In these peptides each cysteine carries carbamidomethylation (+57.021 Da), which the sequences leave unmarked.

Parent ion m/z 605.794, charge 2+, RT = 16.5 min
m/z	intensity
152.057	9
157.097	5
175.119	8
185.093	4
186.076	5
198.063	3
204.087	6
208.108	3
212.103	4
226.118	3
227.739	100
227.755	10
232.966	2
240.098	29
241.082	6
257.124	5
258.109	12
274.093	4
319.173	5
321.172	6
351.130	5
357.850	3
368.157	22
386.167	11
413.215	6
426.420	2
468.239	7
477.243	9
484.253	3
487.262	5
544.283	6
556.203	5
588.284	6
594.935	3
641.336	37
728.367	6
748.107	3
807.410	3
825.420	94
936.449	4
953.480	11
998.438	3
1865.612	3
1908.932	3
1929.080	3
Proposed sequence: EQQPSPGPAGSR (confidence 0.99)
Modifications: none | Elemental formula: C49H79N17O19 | Calculated monoisotopic mass: 1209.5738 Da | Explained intensity: 62% | Bonds covered: 8 of 11 | Observed mass: 1209.573 Da
Peak identities: 825.420: y9 | 641.336: y7 | 240.098: b2-H2O | 368.157: b3-H2O | 258.109: b2 | 953.480: y10 | 386.167: b3 | 477.243: y10++ | 175.119: y1 | 468.239: y10-H2O++ | 728.367: y8 | 544.283: y6 | 241.082: b2-NH3 | 321.172: y7++ | 413.215: y9++ | 487.262: y5 | 157.097: PS-CO internal | 319.173: y3 | 257.124: QQ internal | 185.093: PS internal | 936.449: y10-NH3 | 807.410: y9-H2O | 226.118: QP internal

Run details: Proteins were subjected to digestion with trypsin. Fragment ions were generated by HCD.